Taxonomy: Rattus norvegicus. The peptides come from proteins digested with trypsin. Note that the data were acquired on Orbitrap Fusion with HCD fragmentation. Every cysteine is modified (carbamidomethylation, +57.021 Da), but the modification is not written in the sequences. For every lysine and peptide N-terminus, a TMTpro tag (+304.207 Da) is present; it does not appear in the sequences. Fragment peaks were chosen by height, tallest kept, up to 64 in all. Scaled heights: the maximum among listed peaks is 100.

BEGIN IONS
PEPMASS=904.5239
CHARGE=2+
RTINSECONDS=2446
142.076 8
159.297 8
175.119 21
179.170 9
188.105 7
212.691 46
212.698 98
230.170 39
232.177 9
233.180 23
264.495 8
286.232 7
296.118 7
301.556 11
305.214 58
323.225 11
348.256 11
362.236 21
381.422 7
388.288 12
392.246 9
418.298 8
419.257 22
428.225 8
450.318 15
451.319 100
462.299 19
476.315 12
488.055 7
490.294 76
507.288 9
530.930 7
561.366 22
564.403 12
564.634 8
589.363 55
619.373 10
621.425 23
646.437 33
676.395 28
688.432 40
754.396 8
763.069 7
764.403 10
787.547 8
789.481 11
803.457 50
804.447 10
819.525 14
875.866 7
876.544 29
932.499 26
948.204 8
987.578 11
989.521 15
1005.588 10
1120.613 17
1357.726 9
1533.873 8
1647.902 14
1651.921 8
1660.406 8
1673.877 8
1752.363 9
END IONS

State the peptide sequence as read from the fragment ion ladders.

The neutral mass calculated from the precursor m/z 904.5239 and charge 2+ is 1807.033 Da.

Beginning at water plus a proton (19.018), read the y ions from the C-terminus:
y1 451.319: +432.301 = K(+304.21)
y2 564.403: +113.084 = L/I
y3 621.425: +57.022 = G
y5 819.525: +198.100 = possibly P + T (order not shown)
y6 876.544: +57.019 = G
y7 1005.588: +129.044 = E
y8 1120.613: +115.025 = D
From: last y ion; to: whole peptide (MH+); difference: 687.43 = a stretch of undetermined residues

b-ion ladder, read starting at the N-terminus, from a single proton (1.007):
b1 362.236: +361.229 = G with the terminal +304.21
b2 419.257: +57.021 = G
b3 490.294: +71.037 = A
b4 589.363: +99.069 = V
b5 688.432: +99.069 = V
b6 803.457: +115.025 = D
b7 932.499: +129.042 = E
b8 989.521: +57.022 = G
b ion 1357.726: +368.205 = a stretch of undetermined residues
Difference between MH+ less water and the last b ion: 432.30 = K(+304.21)

What the steps support is GGAVVDEG[gap 198.100]GLK; they leave the rest open. L = Leu or Ile.

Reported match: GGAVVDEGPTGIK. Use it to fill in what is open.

PT weighs 198.100, for the gap of 198.100.
The peptide's calculated mass is 1807.034 Da.

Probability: 0.99
Explained peaks: 451.32 -> y_1, 564.40 -> y_2, 621.43 -> y_3, 819.53 -> y_5, 876.54 -> y_6, 1005.59 -> y_7, 1120.61 -> y_8, 362.24 -> b_1, 419.26 -> b_2, 490.29 -> b_3, 589.36 -> b_4, 688.43 -> b_5, 803.46 -> b_6, 932.50 -> b_7, 989.52 -> b_8, 1357.73 -> b_12, 987.58 -> y_7-H2O, 462.30 -> a_3, 561.37 -> a_4, 305.21 -> tag ion